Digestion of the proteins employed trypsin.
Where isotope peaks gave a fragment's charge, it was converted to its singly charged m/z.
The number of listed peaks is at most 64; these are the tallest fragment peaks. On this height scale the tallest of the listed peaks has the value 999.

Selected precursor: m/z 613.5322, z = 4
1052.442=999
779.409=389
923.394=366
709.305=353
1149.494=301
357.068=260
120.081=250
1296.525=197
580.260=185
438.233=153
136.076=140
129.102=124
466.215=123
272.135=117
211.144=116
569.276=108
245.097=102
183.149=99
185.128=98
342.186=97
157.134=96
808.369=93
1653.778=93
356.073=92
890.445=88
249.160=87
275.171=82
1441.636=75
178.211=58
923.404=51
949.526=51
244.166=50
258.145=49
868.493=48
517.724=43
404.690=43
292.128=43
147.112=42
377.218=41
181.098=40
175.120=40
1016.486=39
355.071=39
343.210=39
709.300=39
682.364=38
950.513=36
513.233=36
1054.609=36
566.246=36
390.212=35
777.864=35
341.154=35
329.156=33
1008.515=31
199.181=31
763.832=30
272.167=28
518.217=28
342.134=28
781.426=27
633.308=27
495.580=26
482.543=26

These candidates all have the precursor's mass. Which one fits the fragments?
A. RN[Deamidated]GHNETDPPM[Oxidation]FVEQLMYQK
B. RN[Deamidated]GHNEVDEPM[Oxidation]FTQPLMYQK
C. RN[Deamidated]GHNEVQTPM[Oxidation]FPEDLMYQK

Pick B, RN[Deamidated]GHNEVDEPM[Oxidation]FTQPLMYQK.

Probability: 95%
Peak annotations:
m/z 147.11: y1
m/z 275.17: y2
m/z 438.23: y3
m/z 569.28: y4
m/z 682.36: y5
m/z 779.41: y6
m/z 390.21: y6^2
m/z 1008.52: y8
m/z 272.14: b2
m/z 329.16: b3
m/z 466.22: b4
m/z 580.26: b5
m/z 709.30: b6
m/z 808.37: b7
m/z 404.69: b7^2
m/z 923.39: b8
m/z 1052.44: b9
m/z 1149.49: b10
m/z 1296.53: b11
m/z 129.10: y1-H2O
m/z 258.15: y2-NH3
m/z 890.45: y7-NH3
m/z 517.72: b9-H2O^2
m/z 518.22: b9-NH3^2
m/z 566.25: b10-H2O^2
m/z 183.15: int PL-CO
m/z 211.14: int PL
m/z 245.10: int PM[Oxidation]
m/z 292.13: int YQ
m/z 342.19: int PLM
m/z 633.31: int PLMYQ
m/z 120.08: imm(F)
m/z 136.08: imm(Y)